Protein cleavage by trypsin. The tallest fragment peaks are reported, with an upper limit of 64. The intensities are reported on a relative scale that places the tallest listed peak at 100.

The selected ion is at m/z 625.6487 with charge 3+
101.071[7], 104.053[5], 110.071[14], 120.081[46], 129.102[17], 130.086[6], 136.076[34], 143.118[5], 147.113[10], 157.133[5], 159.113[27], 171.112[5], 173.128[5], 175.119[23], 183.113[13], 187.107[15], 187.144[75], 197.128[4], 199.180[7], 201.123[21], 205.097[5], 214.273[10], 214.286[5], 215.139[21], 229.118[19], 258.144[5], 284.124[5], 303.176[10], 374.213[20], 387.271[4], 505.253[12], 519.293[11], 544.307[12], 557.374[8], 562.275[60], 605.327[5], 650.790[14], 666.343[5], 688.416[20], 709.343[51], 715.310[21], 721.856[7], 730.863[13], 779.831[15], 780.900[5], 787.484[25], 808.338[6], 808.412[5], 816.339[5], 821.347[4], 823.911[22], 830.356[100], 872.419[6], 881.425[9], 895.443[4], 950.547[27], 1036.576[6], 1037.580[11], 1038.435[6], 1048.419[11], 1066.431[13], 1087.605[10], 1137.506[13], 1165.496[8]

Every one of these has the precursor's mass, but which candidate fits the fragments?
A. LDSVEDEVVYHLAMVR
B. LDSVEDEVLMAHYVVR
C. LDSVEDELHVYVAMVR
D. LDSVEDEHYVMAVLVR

D fits best. b and y ion matches: 8 for A, 8 for B, 8 for C and 13 for D.

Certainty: confident, 99%
What each peak is:
104.053,imm(M)
110.071,imm(H)
136.076,imm(Y)
175.119,y1+
201.123,a2+
229.118,b2+
387.271,y3+
544.307,y9++
557.374,y5+
666.343,y11++
688.416,y6+
721.856,y12-H2O++
730.863,y12++
787.484,y7+
823.911,y14++
872.419,y15-H2O++
881.425,y15++
950.547,y8+
1087.605,y9+